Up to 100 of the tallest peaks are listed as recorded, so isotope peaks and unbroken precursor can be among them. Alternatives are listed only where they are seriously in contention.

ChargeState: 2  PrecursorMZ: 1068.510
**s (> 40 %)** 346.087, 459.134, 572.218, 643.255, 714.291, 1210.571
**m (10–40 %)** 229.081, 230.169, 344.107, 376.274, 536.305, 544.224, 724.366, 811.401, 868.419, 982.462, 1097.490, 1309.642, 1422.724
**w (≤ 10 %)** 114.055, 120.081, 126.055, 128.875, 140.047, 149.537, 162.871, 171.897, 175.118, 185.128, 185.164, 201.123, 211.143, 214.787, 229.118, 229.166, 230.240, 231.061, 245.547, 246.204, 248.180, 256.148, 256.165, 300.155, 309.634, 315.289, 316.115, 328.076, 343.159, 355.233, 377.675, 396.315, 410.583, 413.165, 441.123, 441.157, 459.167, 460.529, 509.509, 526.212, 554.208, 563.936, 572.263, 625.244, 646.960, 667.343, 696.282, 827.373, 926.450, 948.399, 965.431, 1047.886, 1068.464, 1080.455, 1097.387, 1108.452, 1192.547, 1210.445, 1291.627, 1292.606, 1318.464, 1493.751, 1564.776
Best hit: (ac)-ADDDIAALVIDNGSGMC(cam)K(tmt) [near certain, 99%]
Modifications: acetylation on the N-terminus, carbamidomethylation on C17 and a TMT 6/10/11-plex tag on K18; Molecular formula: C85[13C]4H147N22[15N]O33S2; Calculated mass: 2135.0078 Da; Explained intensity: 87%; Cleavages seen: 17 of 17; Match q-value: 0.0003; Protein match: Actin (NEMVEDRAFT_v1g210933, A7SEA7); Location: 2-19; Precursor neutral mass: 2135.005 Da
Assignments: 643.255 (b6), 459.134 (b4), 572.218 (b5), 346.087 (internal DDD), 1210.571 (y9), 714.291 (b7), 1097.490 (y8), 1309.642 (y10), 230.169 (whole tag), 982.462 (y7), 536.305 (y2), 376.274 (y1), 544.224 (a5), 868.419 (y6), 724.366 (y4), 811.401 (y5), 229.081 (b2), 1422.724 (y11), 344.107 (b3), 667.343 (y3), 1493.751 (y12), 625.244 (b6-H2O), 231.061 (internal DD), 441.123 (b4-H2O), 827.373 (b8), 114.055 (b1), 554.208 (b5-H2O), 1080.455 (y8-NH3), 965.431 (y7-NH3), 256.165 (internal IAA), 201.123 (internal DI-CO), 1292.606 (y10-NH3), 1291.627 (y10-H2O), 300.155 (internal DIA), 355.233 (internal AALV), 316.115 (a3), 185.128 (internal IA), 459.167 (internal DDDI), 696.282 (b7-H2O), 926.450 (b9), 343.159 (internal IDN), 229.118 (internal DI)

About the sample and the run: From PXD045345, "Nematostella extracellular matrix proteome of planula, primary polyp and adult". The sample was obtained from Nematostella vectensis. Proteins were cut into peptides with trypsin. The instrument in this experiment was Q Exactive.